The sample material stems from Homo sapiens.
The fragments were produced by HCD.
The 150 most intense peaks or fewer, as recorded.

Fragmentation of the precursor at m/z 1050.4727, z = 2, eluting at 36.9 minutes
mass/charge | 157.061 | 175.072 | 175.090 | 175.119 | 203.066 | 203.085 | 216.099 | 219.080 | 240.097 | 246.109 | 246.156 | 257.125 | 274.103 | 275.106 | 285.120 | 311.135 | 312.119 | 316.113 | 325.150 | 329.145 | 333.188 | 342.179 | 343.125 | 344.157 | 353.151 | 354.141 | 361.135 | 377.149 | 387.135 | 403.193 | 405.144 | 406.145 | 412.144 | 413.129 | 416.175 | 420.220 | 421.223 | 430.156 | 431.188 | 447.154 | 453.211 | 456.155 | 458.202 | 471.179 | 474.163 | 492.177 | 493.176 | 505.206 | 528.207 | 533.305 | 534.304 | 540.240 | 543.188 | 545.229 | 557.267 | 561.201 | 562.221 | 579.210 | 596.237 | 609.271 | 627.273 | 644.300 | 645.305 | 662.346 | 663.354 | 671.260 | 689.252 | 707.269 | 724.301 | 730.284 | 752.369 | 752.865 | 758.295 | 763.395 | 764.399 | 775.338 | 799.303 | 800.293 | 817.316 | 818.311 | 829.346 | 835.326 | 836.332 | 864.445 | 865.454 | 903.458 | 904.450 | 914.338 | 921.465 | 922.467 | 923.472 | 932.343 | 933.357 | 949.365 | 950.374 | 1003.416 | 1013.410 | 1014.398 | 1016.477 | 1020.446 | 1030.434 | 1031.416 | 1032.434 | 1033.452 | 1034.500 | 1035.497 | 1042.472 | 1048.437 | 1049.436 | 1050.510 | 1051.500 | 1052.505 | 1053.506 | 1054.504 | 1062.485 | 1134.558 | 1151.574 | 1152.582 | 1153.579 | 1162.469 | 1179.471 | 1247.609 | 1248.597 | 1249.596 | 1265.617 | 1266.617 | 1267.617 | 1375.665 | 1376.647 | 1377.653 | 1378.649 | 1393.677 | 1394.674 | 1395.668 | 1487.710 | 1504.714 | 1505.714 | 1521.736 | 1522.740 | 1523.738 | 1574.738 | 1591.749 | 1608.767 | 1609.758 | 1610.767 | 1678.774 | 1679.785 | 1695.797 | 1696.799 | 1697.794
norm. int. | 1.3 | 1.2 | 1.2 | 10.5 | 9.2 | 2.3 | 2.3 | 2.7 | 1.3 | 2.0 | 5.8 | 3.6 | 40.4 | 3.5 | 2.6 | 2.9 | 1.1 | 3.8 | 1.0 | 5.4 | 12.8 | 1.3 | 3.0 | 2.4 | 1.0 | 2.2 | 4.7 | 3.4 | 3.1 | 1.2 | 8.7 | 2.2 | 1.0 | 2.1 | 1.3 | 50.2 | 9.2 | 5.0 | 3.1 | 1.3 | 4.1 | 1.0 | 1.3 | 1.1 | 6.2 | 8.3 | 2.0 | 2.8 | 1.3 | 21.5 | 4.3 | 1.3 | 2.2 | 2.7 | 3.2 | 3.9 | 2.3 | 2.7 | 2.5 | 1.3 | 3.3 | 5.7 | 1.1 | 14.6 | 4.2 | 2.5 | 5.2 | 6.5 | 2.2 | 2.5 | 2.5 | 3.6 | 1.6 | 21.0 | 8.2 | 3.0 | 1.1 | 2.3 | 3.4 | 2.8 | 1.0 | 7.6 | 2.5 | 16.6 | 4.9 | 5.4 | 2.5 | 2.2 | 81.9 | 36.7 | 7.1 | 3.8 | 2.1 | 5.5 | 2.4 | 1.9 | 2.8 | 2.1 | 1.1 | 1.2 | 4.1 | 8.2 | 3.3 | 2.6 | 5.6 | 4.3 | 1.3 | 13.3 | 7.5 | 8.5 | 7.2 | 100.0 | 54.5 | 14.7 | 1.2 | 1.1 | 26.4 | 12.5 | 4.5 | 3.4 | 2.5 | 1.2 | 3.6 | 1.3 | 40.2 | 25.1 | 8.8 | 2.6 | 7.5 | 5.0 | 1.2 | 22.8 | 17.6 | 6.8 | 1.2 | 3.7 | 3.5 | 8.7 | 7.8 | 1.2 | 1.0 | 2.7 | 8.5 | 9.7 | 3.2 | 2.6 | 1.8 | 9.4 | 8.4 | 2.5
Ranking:
#1 SDAMSSQQNVMGTTEISSAR | very high, 99%
Modifications: none
Error: +2.3 ppm
Intensity explained: 87%
Marked peaks:
ion	m/z
y10	1052.51
y9	921.47
y10 isotope	1053.51
y4	420.22
b3	274.10
y12	1265.62
y9 isotope	922.47
y11	1151.57
y12 isotope	1266.62
y13	1393.68
y5	533.31
y7	763.40
y13 isotope	1394.67
y8	864.45
y10 2nd isotope	1054.50
y6	662.35
b10	1048.44
y3	333.19
y11 isotope	1152.58
y1	175.12
y15 isotope	1609.76
y16	1695.80
b2	203.07
y4 isotope	421.22
y12 2nd isotope	1267.62
y14	1521.74
b4	405.14
y15	1608.77
y16 isotope	1696.80
b5	492.18
y7 isotope	764.40
b10-NH3	1031.42
y14 isotope	1522.74
b8	835.33
y13-NH3	1376.65
b10 isotope	1049.44
y9 2nd isotope	923.47
y13 2nd isotope	1395.67
b7	707.27
b5-H2O	474.16
y2	246.16
y10-H2O	1034.50
b9	949.37
y9-H2O	903.46
b7-H2O	689.25
y13-NH3 isotope	1377.65
y8 isotope	865.45
y11 2nd isotope	1153.58
y5 isotope	534.30
y10-H2O isotope	1035.50
y6 isotope	663.35
b10-H2O	1030.43
b6-H2O	561.20
b9-NH3	932.34
y14-NH3	1504.71
y12-NH3	1248.60
y14-H2O^2 isotope	752.87
int(QQ)	257.13
y14-NH3 isotope	1505.71
b3 isotope	275.11
b8-H2O	817.32
a4	377.15
y15 2nd isotope	1610.77
int(SSQQ)	431.19
b4-H2O	387.14
y15-NH3	1591.75
int(MS)	219.08
b6	579.21
y16-NH3	1678.77
y13-H2O	1375.67
b8 isotope	836.33
y14-H2O^2	752.37
b11	1179.47
y16 2nd isotope	1697.79
b9 isotope	950.37
int(SQQ)	344.16
int(SQ)	216.10
int(AM)	203.09
b4 isotope	406.15
b5 isotope	493.18
a3	246.11
y16-NH3 isotope	1679.79
int(SQQN)	458.20
int(QNV)	342.18
y12-NH3 isotope	1249.60
int(AM-CO)	175.09
y4-NH3	403.19
y13-NH3 2nd isotope	1378.65
y14 2nd isotope	1523.74
y12-H2O	1247.61
a10	1020.45
a2	175.07